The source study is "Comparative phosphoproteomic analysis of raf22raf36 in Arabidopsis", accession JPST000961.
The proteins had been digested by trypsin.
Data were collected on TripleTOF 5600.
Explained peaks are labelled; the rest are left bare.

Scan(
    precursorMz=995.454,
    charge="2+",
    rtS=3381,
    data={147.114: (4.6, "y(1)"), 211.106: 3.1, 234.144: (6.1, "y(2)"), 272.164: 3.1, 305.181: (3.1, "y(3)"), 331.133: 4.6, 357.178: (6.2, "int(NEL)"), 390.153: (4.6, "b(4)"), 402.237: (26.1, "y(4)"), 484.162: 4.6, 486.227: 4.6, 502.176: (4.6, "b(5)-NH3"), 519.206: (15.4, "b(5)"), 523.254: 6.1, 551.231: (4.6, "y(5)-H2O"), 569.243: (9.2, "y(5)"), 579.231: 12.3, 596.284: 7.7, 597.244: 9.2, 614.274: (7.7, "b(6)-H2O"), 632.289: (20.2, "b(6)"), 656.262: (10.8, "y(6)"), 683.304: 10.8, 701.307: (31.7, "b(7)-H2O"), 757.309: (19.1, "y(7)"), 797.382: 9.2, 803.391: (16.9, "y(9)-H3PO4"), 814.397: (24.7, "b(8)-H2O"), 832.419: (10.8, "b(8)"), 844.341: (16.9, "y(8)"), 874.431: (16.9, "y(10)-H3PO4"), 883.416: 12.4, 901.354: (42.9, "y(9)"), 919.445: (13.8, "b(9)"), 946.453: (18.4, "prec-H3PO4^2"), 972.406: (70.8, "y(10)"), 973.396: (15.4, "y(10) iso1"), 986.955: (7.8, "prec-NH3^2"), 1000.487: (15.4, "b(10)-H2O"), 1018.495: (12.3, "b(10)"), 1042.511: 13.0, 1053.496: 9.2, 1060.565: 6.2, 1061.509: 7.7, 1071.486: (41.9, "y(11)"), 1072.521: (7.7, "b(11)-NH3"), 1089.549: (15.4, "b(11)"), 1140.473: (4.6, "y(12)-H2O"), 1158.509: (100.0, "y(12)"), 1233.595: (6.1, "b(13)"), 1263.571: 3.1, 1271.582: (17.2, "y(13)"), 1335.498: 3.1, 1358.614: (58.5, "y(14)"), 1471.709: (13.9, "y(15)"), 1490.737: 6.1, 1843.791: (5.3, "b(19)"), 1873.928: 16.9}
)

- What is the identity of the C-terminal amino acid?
  Lysine, written K.

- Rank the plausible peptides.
  TSSNELSISVAGSTSS[+79.9663]PASK (95%)

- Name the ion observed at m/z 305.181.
  m/z 305.181 is labelled y(3), which refers to the last 3 residues (ASK), charge 1+.

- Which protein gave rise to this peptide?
  Protein REDUCED CHLOROPLAST COVERAGE 2 (REC2, F4JKH6), residues 1296 to 1315 (other genes whose proteins hold it: 4).

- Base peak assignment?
  The ion at m/z 1158.509 is y(12), corresponding to the last 12 residues (SVAGSTSSPASK), charge 1+.

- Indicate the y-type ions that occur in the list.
  y1, y2, y3, y4, y5, y6, y7, y8, y9, y10, y11, y12, y13, y14 and y15.